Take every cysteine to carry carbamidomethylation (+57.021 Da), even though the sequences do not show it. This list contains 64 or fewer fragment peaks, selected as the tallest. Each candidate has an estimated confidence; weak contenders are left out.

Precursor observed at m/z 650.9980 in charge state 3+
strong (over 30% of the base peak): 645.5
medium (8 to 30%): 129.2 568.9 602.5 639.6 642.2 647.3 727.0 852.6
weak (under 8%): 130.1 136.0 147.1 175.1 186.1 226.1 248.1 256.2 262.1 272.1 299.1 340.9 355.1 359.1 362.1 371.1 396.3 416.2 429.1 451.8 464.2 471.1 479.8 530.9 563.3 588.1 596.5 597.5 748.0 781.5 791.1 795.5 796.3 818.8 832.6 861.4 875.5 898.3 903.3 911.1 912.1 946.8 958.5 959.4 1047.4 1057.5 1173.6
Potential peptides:
1) RVDSTDRVYFVNHNTK (prob. 99%)
PTMs: none; Molecular formula: C84H131N27O27; Precursor mass error: +0.7 ppm; Share of listed intensity explained: 34%; Bond coverage: 7 of 15; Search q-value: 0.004; From protein: NEDD4-like E3 ubiquitin-protein ligase WWP1 (Wwp1, Q8BZZ3); Location: 461-476; Organism: Mus musculus; Observed mass: 1949.972 Da
Peak identities: y1 at 147.1 | y2 at 248.1 | y3 at 362.1 | y10(2+) at 639.6 | y13(2+) at 791.1 | y15(2+) at 898.3 | b3 at 371.1 | b12(2+) at 727.0 | b13(2+) at 795.5 | b14(2+) at 852.6 | b14(3+) at 568.9 | b15(2+) at 903.3 | b15(3+) at 602.5 | a1 or y1-H2O at 129.2 | immonium Y at 136.0

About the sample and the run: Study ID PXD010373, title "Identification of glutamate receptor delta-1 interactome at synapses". Species sampled: Mus musculus. Conditions of this sample: strain: Swiss; material: brain synaptic membrane fraction; time: postnatal day 15; extract: immunoprecipitation, on-bead tryptic digest. Digestion protease: trypsin. Instrument: Orbitrap Fusion Lumos, HCD. Fragment tolerance: 0.5 m/z.